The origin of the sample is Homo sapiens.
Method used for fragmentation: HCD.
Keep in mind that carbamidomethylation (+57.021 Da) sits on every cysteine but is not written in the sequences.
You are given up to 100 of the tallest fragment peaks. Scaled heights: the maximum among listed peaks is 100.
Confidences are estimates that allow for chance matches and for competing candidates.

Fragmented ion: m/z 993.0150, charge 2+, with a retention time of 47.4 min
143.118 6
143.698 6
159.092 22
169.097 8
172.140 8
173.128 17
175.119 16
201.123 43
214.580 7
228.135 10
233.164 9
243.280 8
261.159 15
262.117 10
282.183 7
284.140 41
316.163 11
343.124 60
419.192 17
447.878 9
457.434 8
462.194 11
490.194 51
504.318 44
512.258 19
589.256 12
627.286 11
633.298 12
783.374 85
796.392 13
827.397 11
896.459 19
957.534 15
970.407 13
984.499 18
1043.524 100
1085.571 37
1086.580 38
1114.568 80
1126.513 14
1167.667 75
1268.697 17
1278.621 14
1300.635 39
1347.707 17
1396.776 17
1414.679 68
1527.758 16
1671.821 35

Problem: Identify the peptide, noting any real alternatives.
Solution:
  TVLGSINWAFLGVDEAHR (near certain)

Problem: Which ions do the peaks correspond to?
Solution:
- imm(W), 159.092
- a2, 173.128
- y1, 175.119
- b2, 201.123
- internal IN, 228.135
- internal FL-CO, 233.164
- internal FL, 261.159
- y4, 512.258
- y5, 627.286
- y7, 783.374
- y8, 896.459
- p-NH3^2, 984.499
- y9, 1043.524
- y10, 1114.568
- y11, 1300.635
- y12, 1414.679
- y13, 1527.758
- y15, 1671.821

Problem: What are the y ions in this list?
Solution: y1, y4, y5, y7, y8, y9, y10, y11, y12, y13 and y15.

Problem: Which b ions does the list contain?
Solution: b2.

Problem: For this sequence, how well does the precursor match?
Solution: theoretical_mz=993.0156; error=-0.6 ppm.